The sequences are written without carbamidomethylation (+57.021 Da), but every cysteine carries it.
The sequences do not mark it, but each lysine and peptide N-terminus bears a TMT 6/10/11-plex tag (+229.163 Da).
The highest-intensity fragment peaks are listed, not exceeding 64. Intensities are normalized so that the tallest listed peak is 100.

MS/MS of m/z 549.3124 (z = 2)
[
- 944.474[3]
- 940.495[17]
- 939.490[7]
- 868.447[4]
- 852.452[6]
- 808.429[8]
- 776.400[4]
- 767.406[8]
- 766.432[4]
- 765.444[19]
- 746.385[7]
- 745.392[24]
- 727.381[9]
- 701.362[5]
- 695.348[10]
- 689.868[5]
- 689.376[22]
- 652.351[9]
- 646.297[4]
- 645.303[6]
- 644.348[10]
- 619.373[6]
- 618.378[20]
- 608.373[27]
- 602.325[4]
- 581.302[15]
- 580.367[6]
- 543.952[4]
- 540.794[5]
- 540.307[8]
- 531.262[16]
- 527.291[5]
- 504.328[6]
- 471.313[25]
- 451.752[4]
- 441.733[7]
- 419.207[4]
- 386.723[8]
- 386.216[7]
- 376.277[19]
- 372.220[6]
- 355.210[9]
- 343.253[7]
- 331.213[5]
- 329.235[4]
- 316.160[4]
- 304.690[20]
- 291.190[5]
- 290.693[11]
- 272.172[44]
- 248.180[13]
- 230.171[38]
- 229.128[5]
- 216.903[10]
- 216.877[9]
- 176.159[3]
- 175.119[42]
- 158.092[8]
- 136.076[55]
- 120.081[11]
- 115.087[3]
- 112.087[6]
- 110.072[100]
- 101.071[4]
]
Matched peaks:
175.119 → y1
767.406 → y7
331.213 → b1
652.351 → b4
765.444 → b5
852.452 → b6
158.092 → y1-NH3
229.128 → y2-NH3
316.160 → y3-NH3
602.325 → y6-H2O
540.307 → parent-H2O²⁺
540.794 → parent-NH3²⁺
112.087 → Imm-R-NH3
120.081 → Imm-F
230.171 → cleaved tag
Sequences that fit:
1. TFSSLSAR [secure, 98%]
Mods: only the fixed ones; Chemical formula: C45[13C]4H81N12[15N]O15; Explained intensity: 22%; Backbone bonds with an ion: 5 of 7; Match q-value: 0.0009; Neutral mass: 1096.610 Da

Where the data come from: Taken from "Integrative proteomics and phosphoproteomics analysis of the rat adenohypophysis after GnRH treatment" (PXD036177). Source organism: Rattus norvegicus. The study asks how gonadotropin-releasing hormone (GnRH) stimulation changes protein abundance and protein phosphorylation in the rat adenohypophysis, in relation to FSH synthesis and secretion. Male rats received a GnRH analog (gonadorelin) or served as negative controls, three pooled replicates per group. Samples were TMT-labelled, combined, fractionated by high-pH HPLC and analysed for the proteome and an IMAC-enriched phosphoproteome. Conditions of this sample: material: adenohypophysis; multiplexed conditions: negative control and GnRH (gonadorelin) treated. The proteins underwent trypsin digestion. Peptides were fragmented with HCD and the spectra were recorded on Q Exactive HF.